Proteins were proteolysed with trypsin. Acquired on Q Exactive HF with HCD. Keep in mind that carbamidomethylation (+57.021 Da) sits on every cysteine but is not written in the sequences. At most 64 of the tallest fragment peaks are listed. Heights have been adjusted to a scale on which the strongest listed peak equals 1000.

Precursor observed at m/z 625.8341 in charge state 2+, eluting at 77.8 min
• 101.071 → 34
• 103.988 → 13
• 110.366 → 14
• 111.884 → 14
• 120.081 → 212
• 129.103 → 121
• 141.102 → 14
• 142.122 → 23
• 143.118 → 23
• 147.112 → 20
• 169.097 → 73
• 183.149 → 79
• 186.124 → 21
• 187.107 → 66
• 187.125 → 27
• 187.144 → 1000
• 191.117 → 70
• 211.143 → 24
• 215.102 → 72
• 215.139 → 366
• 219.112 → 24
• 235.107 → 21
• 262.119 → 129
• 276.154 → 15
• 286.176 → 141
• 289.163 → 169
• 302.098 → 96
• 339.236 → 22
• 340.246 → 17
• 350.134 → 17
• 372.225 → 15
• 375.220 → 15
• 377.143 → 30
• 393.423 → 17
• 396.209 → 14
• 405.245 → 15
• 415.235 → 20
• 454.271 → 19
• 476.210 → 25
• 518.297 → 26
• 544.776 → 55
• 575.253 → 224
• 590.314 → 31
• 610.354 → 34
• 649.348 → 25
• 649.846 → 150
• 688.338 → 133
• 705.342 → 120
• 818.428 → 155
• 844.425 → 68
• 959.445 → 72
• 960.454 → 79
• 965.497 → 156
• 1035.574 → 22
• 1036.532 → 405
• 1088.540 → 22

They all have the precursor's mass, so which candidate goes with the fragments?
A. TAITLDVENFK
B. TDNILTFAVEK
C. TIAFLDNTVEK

C, i.e. TIAFLDNTVEK.

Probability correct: 99%
Fragment ions:
| m/z | ion |
|---|---|
| 120.081 | immonium F |
| 129.103 | y1-H2O |
| 147.112 | y1 |
| 187.144 | a2 |
| 191.117 | AF-CO internal |
| 215.139 | b2 |
| 219.112 | AF internal |
| 276.154 | y2 |
| 286.176 | b3 |
| 375.220 | y3 |
| 415.235 | b4-H2O |
| 590.314 | y5 |
| 705.342 | y6 |
| 818.428 | y7 |
| 965.497 | y8 |
| 1036.532 | y9 |